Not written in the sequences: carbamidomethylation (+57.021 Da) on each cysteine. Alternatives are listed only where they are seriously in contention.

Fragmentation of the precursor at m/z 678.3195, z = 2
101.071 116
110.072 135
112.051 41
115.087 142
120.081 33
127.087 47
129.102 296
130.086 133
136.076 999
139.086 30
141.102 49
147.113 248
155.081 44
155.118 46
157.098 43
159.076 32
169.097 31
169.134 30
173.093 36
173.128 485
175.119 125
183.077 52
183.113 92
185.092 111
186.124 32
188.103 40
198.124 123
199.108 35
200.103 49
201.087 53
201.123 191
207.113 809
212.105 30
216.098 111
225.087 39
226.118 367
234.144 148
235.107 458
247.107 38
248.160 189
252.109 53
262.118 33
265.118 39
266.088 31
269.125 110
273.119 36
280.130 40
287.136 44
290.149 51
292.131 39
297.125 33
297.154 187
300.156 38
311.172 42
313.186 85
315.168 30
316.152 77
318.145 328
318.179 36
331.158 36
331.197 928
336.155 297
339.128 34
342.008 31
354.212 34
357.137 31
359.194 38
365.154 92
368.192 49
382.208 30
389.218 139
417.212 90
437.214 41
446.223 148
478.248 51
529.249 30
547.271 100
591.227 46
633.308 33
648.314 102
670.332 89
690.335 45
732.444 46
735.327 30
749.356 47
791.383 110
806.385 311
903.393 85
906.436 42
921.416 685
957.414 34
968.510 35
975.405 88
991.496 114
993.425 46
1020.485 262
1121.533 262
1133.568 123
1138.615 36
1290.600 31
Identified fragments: y1-H2O at 129.102 | y1-NH3 at 130.086 | Y immonium at 136.076 | y1 at 147.113 | int(PS-CO) at 157.098 | int(GT) at 159.076 | int(TV-CO) at 173.128 | int(TV-H2O) at 183.113 | int(PS) at 185.092 | int(TV) at 201.123 | a2 at 207.113 | y2 at 234.144 | b2 at 235.107 | int(YT-H2O) at 247.107 | int(YT) at 265.118 | y3-H2O at 313.186 | y6-NH3++ at 316.152 | b3-H2O at 318.145 | y3 at 331.197 | b3 at 336.155 | b4-H2O at 417.212 | y4 at 446.223 | y5 at 547.271 | y6 at 648.314 | y8 at 806.385 | y9 at 921.416 | y10 at 1020.485 | y11 at 1121.533
Leading candidate: AYTVDGTTTDPSK (prob. 0.99)
Mods: none
Molecular formula: C57H90N14O24
Monoisotopic mass: 1354.6252 Da
Share of listed intensity explained: 63%
Cleavages seen: 10 of 12
Neutral mass: 1354.624 Da
Cleavage: one end was not made by the enzyme
Residues the ladder does not order: A1-Y2, G6-T7

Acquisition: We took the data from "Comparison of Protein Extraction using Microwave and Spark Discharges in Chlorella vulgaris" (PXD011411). The sample comes from Chlorella vulgaris. Pellets bead-homogenised in TRIS/NaCl/TCEP buffer with CHAPS rinse; acetone precipitation, TCEP reduction, iodoacetamide alkylation, trypsin digestion, C18 stage-tip desalting; nano-LC reversed-phase C18 245 min gradient on Q Exactive, DDA Top10 HCD, label-free. Sample details: material: whole cells; treatment: spark discharge; extract: pellet; time: directly processed. Protein cleavage by trypsin. Peptides were fragmented with HCD and the spectra were recorded on Q Exactive.